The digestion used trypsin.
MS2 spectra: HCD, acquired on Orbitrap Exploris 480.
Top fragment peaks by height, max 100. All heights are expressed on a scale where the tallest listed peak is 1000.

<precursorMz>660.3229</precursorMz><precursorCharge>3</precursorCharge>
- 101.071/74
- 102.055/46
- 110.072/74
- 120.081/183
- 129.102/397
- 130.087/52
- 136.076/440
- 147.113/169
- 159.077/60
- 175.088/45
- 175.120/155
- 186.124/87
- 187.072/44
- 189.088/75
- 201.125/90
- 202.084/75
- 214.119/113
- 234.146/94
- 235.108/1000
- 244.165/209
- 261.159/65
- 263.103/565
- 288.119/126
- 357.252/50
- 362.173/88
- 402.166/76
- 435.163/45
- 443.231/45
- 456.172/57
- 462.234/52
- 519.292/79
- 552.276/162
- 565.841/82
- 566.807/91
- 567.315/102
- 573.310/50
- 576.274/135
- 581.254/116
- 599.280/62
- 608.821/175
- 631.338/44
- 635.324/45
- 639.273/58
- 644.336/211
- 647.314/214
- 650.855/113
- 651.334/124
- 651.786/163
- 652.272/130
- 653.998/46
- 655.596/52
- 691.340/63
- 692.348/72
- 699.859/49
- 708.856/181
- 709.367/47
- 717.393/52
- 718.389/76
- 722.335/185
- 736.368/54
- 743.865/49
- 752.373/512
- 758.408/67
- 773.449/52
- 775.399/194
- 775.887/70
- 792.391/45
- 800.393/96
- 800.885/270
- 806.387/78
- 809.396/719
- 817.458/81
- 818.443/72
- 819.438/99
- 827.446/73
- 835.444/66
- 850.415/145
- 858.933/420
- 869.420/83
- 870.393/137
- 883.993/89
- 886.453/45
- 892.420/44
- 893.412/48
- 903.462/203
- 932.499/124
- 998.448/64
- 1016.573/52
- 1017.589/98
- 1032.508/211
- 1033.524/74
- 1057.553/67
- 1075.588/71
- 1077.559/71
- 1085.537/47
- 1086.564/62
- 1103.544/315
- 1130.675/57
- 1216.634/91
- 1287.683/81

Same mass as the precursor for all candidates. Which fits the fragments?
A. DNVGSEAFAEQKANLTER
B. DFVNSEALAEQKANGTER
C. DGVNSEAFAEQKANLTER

Candidate B, DFVNSEALAEQKANGTER. Matches among the b and y ions: 1 for A, 19 for B and 1 for C.

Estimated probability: 99%
Fragment ions: 175.12 (y1) | 462.23 (y4) | 576.27 (y5) | 647.31 (y6) | 775.40 (y7) | 903.46 (y8) | 1032.51 (y9) | 1103.54 (y10) | 552.28 (y10²⁺) | 1216.63 (y11) | 608.82 (y11²⁺) | 1287.68 (y12) | 644.34 (y12²⁺) | 708.86 (y13²⁺) | 752.37 (y14²⁺) | 809.40 (y15²⁺) | 858.93 (y16²⁺) | 263.10 (b2) | 362.17 (b3) | 886.45 (y8-NH3) | 443.23 (y8-H2O²⁺) | 1085.54 (y10-H2O) | 635.32 (y12-H2O²⁺) | 699.86 (y13-H2O²⁺) | 743.87 (y14-NH3²⁺) | 800.39 (y15-H2O²⁺) | 800.89 (y15-NH3²⁺) | 850.42 (y16-NH3²⁺) | 235.11 (a2) | 159.08 (int(GT)) | 186.12 (int(VN-CO)) | 202.08 (int(NS)) | 214.12 (int(VN)) | 288.12 (int(SEA)) | 402.17 (int(NSEA)) | 101.07 (Imm-Q) | 102.06 (Imm-E) | 120.08 (Imm-F)